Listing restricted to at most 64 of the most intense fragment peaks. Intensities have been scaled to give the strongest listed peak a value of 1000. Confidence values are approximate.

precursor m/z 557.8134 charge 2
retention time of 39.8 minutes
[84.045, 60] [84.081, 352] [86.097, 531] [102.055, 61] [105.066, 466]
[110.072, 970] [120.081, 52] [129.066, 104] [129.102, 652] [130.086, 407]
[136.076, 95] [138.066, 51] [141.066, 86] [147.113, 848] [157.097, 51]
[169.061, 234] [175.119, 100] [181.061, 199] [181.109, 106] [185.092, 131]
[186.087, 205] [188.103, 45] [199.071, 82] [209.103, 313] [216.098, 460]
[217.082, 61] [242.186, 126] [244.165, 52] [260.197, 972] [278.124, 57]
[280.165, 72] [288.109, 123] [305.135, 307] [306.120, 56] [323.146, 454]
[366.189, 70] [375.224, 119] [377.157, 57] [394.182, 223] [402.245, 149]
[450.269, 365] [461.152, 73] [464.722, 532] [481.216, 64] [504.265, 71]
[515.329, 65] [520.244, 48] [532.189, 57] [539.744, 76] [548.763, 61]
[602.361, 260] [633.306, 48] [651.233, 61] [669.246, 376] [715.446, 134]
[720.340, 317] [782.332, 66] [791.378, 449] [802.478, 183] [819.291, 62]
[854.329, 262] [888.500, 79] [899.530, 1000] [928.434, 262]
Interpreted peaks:
84.045 imm. Q-NH3
86.097 imm. L/I
175.119 y1
188.103 a2
199.071 b2-NH3
216.098 b2
402.245 y4
450.269 y9^2
515.329 y5
602.361 y6
715.446 y7
802.478 y8
899.530 y9
Best hit: SQPSISIGVAR
Confidence: 0.99
Alternatives: none found
Formula: C47H83N15O16
Error: -1.8 ppm
Species: Paracoccus denitrificans
Measured neutral mass: 1113.612 Da

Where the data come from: Sample: Paracoccus denitrificans SD1. The sample: material: cells. Proteins were subjected to digestion with trypsin. Instrument and fragmentation method: Orbitrap Exploris 480, HCD.